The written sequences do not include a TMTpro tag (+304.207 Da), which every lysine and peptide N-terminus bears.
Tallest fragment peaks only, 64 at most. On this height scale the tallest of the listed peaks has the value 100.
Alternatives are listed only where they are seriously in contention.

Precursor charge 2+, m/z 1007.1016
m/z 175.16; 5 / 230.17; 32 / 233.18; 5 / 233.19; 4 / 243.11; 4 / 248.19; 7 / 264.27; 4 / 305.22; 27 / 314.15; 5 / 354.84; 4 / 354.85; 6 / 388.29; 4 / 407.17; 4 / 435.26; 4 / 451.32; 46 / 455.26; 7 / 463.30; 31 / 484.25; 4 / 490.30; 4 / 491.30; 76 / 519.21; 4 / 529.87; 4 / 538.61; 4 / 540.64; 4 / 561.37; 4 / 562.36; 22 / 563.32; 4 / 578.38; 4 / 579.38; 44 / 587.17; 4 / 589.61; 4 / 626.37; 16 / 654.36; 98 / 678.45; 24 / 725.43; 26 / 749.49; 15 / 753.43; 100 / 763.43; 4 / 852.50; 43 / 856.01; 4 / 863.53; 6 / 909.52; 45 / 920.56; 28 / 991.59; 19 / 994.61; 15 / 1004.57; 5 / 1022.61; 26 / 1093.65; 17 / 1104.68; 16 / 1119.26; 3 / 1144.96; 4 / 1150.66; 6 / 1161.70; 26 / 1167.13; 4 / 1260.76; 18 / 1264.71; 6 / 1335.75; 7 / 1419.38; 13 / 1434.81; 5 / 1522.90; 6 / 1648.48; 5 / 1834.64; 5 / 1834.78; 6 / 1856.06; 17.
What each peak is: 753.43 = b3, 654.36 = b2, 491.30 = b1, 451.32 = y1, 909.52 = b5, 579.38 = y2, 852.50 = b4, 463.30 = a1, 920.56 = y6, 305.22 = cleaved tag, 1022.61 = b6, 1161.70 = y9, 725.43 = a3, 678.45 = y3, 562.36 = y2-NH3, 991.59 = y7, 1260.76 = y10, 1093.65 = b7, 1104.68 = y8, 626.37 = a2, 994.61 = a6, 749.49 = y4, 1335.75 = b10, 863.53 = y5, 1522.90 = y12, 1264.71 = b9, 1150.66 = b8, 1434.81 = b11, 314.15 = internal AGNA, 561.37 = y2-H2O, 243.11 = internal AGN
Sequences that fit:
  WYVVGLAGNAVQK	confident
PTMs: only the fixed ones
Molecular formula: C82[13C]14H151N19[15N]4O23
Mass error: +9.0 ppm
Explained intensity: 81%

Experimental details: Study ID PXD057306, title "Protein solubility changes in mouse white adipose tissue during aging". Organism(s): Mus musculus. Conditions of this sample: run type: fraction series; material: white adipose tissue; fraction: basic pH reverse phase fraction 12. Peptides were generated by digestion with trypsin. Which instrument and fragmentation? Q Exactive HF and HCD.